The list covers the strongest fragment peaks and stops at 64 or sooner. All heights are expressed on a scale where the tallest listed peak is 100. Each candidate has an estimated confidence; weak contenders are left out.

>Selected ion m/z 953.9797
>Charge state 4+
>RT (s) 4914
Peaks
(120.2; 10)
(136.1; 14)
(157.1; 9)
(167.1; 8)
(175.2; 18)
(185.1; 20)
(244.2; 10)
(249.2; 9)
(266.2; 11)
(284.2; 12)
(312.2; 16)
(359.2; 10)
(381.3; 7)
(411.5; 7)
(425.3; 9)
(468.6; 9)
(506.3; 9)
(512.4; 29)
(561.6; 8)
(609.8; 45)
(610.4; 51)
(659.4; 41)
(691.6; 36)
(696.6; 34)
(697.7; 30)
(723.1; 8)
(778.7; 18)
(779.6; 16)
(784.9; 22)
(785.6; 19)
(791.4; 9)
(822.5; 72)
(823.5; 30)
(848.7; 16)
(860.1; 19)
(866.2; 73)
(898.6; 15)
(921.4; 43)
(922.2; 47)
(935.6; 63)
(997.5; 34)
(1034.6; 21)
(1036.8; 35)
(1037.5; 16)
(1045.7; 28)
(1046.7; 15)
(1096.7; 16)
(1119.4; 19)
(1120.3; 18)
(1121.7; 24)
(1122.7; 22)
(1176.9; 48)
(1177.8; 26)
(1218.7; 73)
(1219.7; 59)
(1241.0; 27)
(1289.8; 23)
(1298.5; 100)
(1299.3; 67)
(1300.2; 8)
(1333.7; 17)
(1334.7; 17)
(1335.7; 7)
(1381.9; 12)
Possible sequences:
  RVLIVDWDVHHGQGTQFTFDQDPSVLYFSIHR - 99%
Modified residues: none
Calculated monoisotopic mass: 3811.8859 Da
Precursor mass error: +1.0 ppm
Share of listed intensity explained: 65%
Bond coverage: 20 of 31
Source protein: Protein deacetylase HDAC6 (HDAC6, Q9UBN7)
Order not fixed by the main ion series: R1-L3, I4-D6, W7-D8, H10-Q13, G14-Q16, F17-T18
Peak assignments: imm(F) 120.2, imm(Y) 136.1, y1 175.2, b3(2+) 185.1, y2 312.2, y6(2+) 411.5, y3 425.3, y7(2+) 468.6, y4 512.4, y9(2+) 561.6, y5 659.4, b6 696.6, b13(2+) 778.7, b20(3+) 784.9, y6 822.5, y6 isotope 823.5, b22(3+) 866.2, b16(2+) 921.4, y7 935.6, b8 997.5, y8 1034.6, b18-H2O(2+) 1036.8, b18(2+) 1045.7, b9 1096.7, b19(2+) 1119.4, y9 1121.7, y9 isotope 1122.7, b20(2+) 1176.9, y10 1218.7, y10 isotope 1219.7, b21(2+) 1241.0, b22(2+) 1298.5, y11 1333.7, y11 isotope 1334.7

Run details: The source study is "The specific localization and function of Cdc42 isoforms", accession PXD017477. Sample organism: Homo sapiens. Sample conditions: strain: HEK; material: cell lysate; extract: GFP-Trap immunoprecipitation, on-bead trypsin/LysC digest; time: 2 days after transfection. For digestion, trypsin was used. Instrument and fragmentation method: Orbitrap Fusion, HCD. Low-resolution MS/MS; allow 0.5 m/z on fragment masses.